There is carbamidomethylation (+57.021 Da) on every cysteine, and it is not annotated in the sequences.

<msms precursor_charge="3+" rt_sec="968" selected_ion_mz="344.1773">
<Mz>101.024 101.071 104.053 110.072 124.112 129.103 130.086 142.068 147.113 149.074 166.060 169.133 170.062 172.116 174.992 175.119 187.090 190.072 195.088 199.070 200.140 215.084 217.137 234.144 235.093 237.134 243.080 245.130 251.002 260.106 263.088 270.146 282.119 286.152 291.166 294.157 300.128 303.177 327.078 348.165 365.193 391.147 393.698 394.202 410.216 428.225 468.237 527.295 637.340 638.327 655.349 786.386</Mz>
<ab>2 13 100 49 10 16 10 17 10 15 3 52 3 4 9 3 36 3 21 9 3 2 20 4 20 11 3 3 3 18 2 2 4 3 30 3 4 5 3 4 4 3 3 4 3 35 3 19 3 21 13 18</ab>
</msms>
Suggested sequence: IMMQVHGSK 99%
Modified residues: none | Calculated mass: 1029.5100 Da | Error: +0.1 ppm | Bonds covered: 7 of 8 | Precursor neutral mass: 1029.510 Da | Order taken from the database: I1-M2
Labelled peaks: imm. Q at 101.07, imm. M at 104.05, imm. H at 110.07, y1-18 at 129.10, y1-17 at 130.09, y1 at 147.11, internal HG at 195.09, a2 at 217.14, y2 at 234.14, internal MM-28 at 235.09, internal VH at 237.13, b2 at 245.13, internal MQ at 260.11, internal MM at 263.09, internal HGS at 282.12, y3 at 291.17, internal VHG at 294.16, internal QVH at 365.19, internal MMQ at 391.15, y7^2 at 393.70, y4-18 at 410.22, y4 at 428.23, y5 at 527.30, y6-18 at 637.34, y6-17 at 638.33, y6 at 655.35, y7 at 786.39

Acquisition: Species of origin: Homo sapiens. The sample: strain: HepG2; material: cells; genotype: FLAG-tagged Fam20C overexpression; extract: anti-FLAG immunoprecipitation, in-gel digest. Enzyme used for proteolysis: trypsin. Mass spectrometer: Q Exactive. Fragmentation method: HCD.